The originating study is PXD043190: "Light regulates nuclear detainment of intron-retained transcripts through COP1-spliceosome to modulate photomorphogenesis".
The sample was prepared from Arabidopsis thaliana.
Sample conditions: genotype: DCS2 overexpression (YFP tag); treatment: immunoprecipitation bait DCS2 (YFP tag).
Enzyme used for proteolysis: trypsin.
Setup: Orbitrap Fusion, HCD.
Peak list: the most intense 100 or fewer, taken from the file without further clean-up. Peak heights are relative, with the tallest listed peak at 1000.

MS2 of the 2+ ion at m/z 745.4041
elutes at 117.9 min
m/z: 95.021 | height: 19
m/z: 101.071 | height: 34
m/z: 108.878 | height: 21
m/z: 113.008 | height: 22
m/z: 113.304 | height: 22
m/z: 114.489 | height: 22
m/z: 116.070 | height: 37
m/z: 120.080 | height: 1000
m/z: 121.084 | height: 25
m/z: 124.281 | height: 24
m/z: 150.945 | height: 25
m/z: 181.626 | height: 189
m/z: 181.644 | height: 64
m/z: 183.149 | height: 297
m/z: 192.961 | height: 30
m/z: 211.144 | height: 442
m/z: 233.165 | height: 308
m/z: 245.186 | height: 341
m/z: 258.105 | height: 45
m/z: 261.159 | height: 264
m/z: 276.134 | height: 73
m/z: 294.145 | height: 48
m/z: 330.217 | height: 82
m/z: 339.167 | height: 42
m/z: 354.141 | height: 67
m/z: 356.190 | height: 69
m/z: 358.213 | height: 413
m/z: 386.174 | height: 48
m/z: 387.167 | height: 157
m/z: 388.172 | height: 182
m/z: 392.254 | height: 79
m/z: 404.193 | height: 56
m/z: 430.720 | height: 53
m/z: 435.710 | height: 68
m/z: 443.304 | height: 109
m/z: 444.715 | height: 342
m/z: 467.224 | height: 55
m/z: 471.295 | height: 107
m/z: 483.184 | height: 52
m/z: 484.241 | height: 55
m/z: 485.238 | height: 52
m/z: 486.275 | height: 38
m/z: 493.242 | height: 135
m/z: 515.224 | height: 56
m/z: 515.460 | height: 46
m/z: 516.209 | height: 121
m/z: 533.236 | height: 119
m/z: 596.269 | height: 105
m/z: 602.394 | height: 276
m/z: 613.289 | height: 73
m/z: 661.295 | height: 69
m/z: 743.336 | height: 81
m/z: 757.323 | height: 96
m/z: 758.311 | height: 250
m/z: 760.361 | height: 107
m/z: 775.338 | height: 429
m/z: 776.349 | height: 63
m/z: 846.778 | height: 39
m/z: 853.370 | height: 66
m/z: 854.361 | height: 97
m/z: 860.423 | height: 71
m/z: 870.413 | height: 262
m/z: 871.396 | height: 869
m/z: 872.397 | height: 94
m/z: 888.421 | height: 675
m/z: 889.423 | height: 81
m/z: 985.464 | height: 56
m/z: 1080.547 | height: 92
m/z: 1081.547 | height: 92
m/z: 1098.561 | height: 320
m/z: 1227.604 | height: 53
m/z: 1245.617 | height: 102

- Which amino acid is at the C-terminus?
  It is leucine or isoleucine (L/I).

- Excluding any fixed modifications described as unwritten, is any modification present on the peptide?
  No.

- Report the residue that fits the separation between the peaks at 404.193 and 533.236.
  Here the gap is 129.043, a match for glutamate (E) with its residue mass of 129.043.

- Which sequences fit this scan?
  QFQEQNLPLFLL
Certainty: very high
Other contenders: none in contention

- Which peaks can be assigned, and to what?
  a1 101.07, imm(F) 120.08, imm(F) M+1 121.08, LP-CO internal 183.15, LP internal 211.14, LF-CO internal 233.17, y2 245.19, LF internal 261.16, b2 276.13, PLF internal 358.21, b3-NH3 387.17, y3 392.25, b3 404.19, LPLF internal 471.30, EQNL internal 485.24, b4-H2O 515.22, b4-NH3 516.21, b4 533.24, y5 602.39, b5 661.30, b6-H2O 757.32, b6-NH3 758.31, b6 775.34, a7 860.42, b7-H2O 870.41, b7-NH3 871.40, b7-NH3 M+1 872.40, b7 888.42, b7 M+1 889.42, b8 985.46, b9-H2O 1080.55, b9-H2O M+1 1081.55, b9 1098.56, b10-H2O 1227.60, b10 1245.62

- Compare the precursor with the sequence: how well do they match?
  The expected m/z is 745.4061, making the error -2.7 ppm.

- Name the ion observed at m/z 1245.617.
  m/z: 1245.617 | Ion: b10 | Description: the first 10 residues (QFQEQNLPLF), charge 1+

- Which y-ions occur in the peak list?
  y2, y3 and y5.